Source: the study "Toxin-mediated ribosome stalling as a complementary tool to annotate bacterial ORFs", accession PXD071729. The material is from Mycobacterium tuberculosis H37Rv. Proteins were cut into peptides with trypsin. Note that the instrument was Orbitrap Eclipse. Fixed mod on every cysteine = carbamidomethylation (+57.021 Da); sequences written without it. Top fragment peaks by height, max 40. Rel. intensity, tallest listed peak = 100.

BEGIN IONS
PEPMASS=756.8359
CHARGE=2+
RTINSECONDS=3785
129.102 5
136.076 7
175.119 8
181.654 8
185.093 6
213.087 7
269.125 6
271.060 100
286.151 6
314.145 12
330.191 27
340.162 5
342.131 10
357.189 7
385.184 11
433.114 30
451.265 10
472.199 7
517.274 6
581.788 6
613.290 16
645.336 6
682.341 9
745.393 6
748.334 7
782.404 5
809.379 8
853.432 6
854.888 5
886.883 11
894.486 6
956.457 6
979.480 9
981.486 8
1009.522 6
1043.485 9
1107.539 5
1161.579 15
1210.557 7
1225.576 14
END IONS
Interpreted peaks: [(175.119, "y1"), (185.093, "a2"), (213.087, "b2"), (342.131, "b3"), (748.334, "precursor-NH3^2"), (809.379, "y7"), (956.457, "y8"), (979.480, "y9-CH4SO"), (1043.485, "y9"), (1107.539, "y10-CH4SO")]
What it could be: {"DPEQSFSATDLM(ox)R": "90%"}
Monoisotopic mass: 1511.6562 Da
Precursor error: +0.7 ppm
Backbone bonds with an ion: 6 of 12
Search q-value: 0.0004
Protein match: Hydroxyacyl-CoA dehydrogenase ChsB1 (chsB1, O53547)
Residues: 304-316
Taxon: Mycobacterium tuberculosis
Order not shown by the fragments: D1-P2, S7-M12